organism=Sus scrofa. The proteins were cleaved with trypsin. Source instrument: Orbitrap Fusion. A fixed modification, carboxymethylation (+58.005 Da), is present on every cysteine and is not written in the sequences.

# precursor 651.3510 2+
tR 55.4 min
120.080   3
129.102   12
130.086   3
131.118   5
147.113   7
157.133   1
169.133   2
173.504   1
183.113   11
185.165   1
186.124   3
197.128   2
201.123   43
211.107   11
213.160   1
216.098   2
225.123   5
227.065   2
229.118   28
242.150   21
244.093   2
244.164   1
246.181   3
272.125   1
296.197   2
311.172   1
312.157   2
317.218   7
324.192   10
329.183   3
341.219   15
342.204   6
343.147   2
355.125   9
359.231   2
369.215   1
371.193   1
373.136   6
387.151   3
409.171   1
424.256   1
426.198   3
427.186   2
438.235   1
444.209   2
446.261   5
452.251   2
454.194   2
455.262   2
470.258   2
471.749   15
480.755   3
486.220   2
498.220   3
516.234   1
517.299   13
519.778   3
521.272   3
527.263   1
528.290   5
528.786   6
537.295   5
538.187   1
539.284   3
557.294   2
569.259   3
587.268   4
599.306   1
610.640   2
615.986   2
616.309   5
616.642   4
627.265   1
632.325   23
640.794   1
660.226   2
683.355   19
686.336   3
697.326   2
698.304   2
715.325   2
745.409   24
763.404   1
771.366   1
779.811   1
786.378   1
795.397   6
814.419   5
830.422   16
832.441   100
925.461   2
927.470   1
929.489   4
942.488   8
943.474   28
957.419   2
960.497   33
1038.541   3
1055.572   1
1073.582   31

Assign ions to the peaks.
y1 +K (147.113); y2 +V (246.181); y3 +A (317.218); y4 +E (446.261); y5 +A (517.299); y6 +D (632.325); y7 +L (745.409); y8 +S (832.441); y9 +Q (960.497); y9^2 (480.755); y10 +L (1073.582); y10^2 (537.295); b2 +EV (229.118); b3 +L (342.204); b4 +Q (470.258); b5 +S (557.294); y1-H2O (129.102); y1-NH3 (130.086); y9-H2O (942.488); y9-NH3 (943.474); y9-H2O^2 (471.749); y10-H2O (1055.572); y10-H2O^2 (528.290); y10-NH3^2 (528.786); b2-H2O (211.107); b3-H2O (324.192); b4-H2O (452.251); b5-H2O (539.284); a2 (201.123); int(VL-CO) (185.165); int(VL) (213.160); int(QS) (216.098); int(LQ) (242.150); int(AEA) (272.125); int(LQS-H2O) (311.172); int(LQS) (329.183); int(AEAV) (371.193); int(DAEA) (387.151); int(QSLD) (444.209)

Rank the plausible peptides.
1. EVLQSLDAEAVK [0.99]
Probable co-eluting peptide: EDQVFPMNPPK, charge 2, m/z 651.31; its peaks: y2 (244.164); y3 (341.219); b3 (373.136); y4 (455.262); y6 (683.355); y7 (830.422); y8 (929.489)